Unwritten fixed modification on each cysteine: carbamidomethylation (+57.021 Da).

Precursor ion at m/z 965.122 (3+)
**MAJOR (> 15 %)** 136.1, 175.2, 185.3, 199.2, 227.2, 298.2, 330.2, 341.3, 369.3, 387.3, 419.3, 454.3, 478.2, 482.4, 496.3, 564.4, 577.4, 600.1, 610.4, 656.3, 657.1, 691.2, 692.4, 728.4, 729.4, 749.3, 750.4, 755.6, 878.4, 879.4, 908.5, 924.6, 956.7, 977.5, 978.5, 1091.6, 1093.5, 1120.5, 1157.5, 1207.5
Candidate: unassigned
Measured neutral mass: 2892.344 Da

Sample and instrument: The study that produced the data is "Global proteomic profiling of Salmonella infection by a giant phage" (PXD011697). The sample: organism: Salmonella enterica serovar Typhimurium; material: cells; medium: M9CA medium with glucose. Peptides were generated by digestion with trypsin. Mass spectrometer: Orbitrap Fusion Lumos. Low-resolution MS/MS; allow 0.5 m/z on fragment masses.